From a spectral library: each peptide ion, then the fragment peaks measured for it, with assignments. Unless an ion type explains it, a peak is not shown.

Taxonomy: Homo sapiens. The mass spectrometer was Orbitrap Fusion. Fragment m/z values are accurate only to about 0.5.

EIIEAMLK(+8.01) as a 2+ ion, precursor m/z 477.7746
215.1 [1.00] <a2>
599.3 [0.62] <y5>
470.3 [0.49] <y4>
268.2 [0.47] <y2>
155.1 [0.43] <y1>
712.4 [0.42] <y6>
137.1 [0.39] <y1-H2O>
243.1 [0.33] <b2>
399.2 [0.26] <y3>
581.3 [0.21] <y5-H2O>
600.3 [0.18] <y5+i>
713.4 [0.14] <y6+i>
102.1 [0.14] <a1>
225.1 [0.10] <b2-H2O>
104.1 [0.09] <imm M>
250.1 [0.09] <y2-H2O>
338.2 [0.08] <b3-H2O>
471.3 [0.08] <y4+i>
400.2 [0.05] <y3+i>
467.2 [0.05] <b4-H2O>
Confidence: almost certain, 99%

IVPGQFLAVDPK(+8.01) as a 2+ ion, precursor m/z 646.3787
252.1 [1.00] <y2>
185.2 [0.57] <a2>
1079.6 [0.24] <y10>
213.2 [0.23] <b2>
155.0 [0.18] <y1>
137.1 [0.16] <y1-H2O>
982.5 [0.15] <y9>
614.3 [0.15] <a6>
540.5 [0.14] <y10^2>
234.1 [0.13] <y2-H2O>
120.1 [0.12] <imm F>
1080.5 [0.12] <y10+i>
797.5 [0.10] <y7>
650.3 [0.10] <y6>
537.3 [0.08] <y5>
983.5 [0.08] <y9+i>
798.3 [0.05] <y7+i>
965.5 [0.04] <y9-NH3>
651.4 [0.04] <y6+i>
964.5 [0.03] <y9-H2O>
466.2 [0.03] <y4>
Confidence: almost certain, 99%

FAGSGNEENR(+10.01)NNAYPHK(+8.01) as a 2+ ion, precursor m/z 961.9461
1534.6 [1.00] <b14>
389.2 [0.98] <y3>
1535.6 [0.80] <b14+i>
1506.5 [0.55] <a14>
953.2 [0.48] <p-H2O^2>
780.8 [0.24] <y13^2>
292.1 [0.22] <y2>
371.1 [0.21] <y3-H2O>
885.0 [0.20] <b16^2>
1371.4 [0.20] <b13>
274.1 [0.17] <y2-H2O>
853.0 [0.15] <y15^2>
1343.5 [0.15] <a13>
1372.5 [0.14] <b13+i>
1131.6 [0.12] <y9>
650.7 [0.09] <b12^2>
1260.5 [0.08] <y10>
552.4 [0.08] <y4>
1517.5 [0.08] <b14-NH3>
1186.5 [0.07] <b11>
390.2 [0.05] <y3+i>
1389.6 [0.05] <y11>
1300.4 [0.05] <b12>
154.9 [0.04] <y1>
191.0 [0.04] <a2>
Confidence: almost certain, 99%

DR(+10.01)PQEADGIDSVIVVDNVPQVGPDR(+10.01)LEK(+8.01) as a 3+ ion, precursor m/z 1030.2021
1156.6 [1.00] <y10>
579.0 [0.38] <y10^2>
1293.5 [0.28] <b12>
832.5 [0.26] <y7>
704.0 [0.22] <b13^2>
1176.5 [0.21] <b11-H2O>
1107.4 [0.20] <b10>
647.4 [0.20] <b12^2>
1583.7 [0.17] <y14>
822.3 [0.17] <b7>
1406.6 [0.16] <b13>
931.5 [0.15] <y8>
1584.7 [0.15] <y14+i>
1194.6 [0.15] <b11>
628.4 [0.15] <y11^2>
1108.4 [0.14] <b10+i>
1484.7 [0.14] <y13>
1195.5 [0.14] <b11+i>
753.5 [0.13] <b14^2>
1485.7 [0.13] <y13+i>
1265.6 [0.13] <a12>
992.5 [0.11] <b9>
563.4 [0.11] <y4>
823.2 [0.11] <b7+i>
775.4 [0.11] <y6>
1467.6 [0.10] <b27^2 or y13-NH3>
554.3 [0.10] <b10^2>
1369.7 [0.10] <y12>
Confidence: almost certain, 99%

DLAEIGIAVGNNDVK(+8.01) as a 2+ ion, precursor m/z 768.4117
201.1 [1.00] <a2>
994.5 [0.89] <y10>
229.1 [0.87] <b2>
824.4 [0.68] <y8>
654.3 [0.66] <y6>
300.1 [0.64] <b3>
429.1 [0.48] <b4>
995.4 [0.44] <y10+i>
753.4 [0.41] <y7>
1107.5 [0.36] <y11>
825.4 [0.25] <y8+i>
401.1 [0.22] <a4>
155.0 [0.21] <y1>
137.1 [0.20] <y1-H2O>
483.2 [0.19] <y4>
1108.5 [0.19] <y11+i>
937.5 [0.18] <y9>
599.3 [0.17] <b6>
571.3 [0.16] <a6>
254.1 [0.16] <y2>
597.2 [0.15] <y5>
807.3 [0.15] <y8-NH3>
430.1 [0.14] <b4+i>
466.2 [0.14] <y4-NH3>
542.2 [0.14] <b5>
754.3 [0.12] <y7+i>
977.4 [0.11] <y10-NH3>
369.2 [0.11] <y3>
655.3 [0.11] <y6+i>
554.3 [0.11] <y11^2>
1236.5 [0.10] <y12>
637.3 [0.09] <y6-NH3>
465.2 [0.09] <y4-H2O>
Confidence: almost certain, 99%